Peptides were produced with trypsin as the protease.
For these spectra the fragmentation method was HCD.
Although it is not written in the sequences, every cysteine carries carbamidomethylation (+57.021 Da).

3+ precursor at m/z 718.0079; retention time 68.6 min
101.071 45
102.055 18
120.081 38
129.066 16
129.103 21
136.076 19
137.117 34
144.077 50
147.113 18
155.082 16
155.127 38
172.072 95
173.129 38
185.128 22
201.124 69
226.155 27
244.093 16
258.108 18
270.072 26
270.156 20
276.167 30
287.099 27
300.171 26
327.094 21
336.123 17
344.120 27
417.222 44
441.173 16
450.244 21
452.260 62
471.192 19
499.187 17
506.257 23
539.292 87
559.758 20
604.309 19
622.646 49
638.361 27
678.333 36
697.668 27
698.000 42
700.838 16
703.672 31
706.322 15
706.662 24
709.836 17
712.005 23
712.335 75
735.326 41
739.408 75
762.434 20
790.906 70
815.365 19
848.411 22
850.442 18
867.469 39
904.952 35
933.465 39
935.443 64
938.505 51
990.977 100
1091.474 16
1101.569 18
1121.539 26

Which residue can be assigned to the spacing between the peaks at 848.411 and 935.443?
Gap of 87.032 observed, consistent with residue mass 87.032 for serine (S).

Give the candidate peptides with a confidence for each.
[+43.0058]-QDGPMPKPHSVSLNDTETR 99%

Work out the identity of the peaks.
y(2) at 276.167, y(4) at 506.257, y(6) at 735.326, y(7) at 848.411, y(8) at 935.443, y(10) at 1121.539, y(12)++ at 678.333, y(14)++ at 790.906, y(16)++ at 904.952, y(17)++ at 933.465, y(17)+++ at 622.646, y(18)++ at 990.977, b(1) at 172.072, b(2) at 287.099, b(3) at 344.120, b(4) at 441.173, b(10)++ at 559.758, b(2)-NH3 at 270.072, b(3)-NH3 at 327.094, b(13)-NH3++ at 700.838, b(15)-NH3++ at 815.365, a(1) at 144.077, parent-H2O+++ at 712.005, parent-NH3+++ at 712.335, internal-GP at 155.082, internal-SL-CO at 173.129, internal-SL at 201.124, internal-PK at 226.155, internal-KPHS at 450.244, immonium Q at 101.071, immonium E at 102.055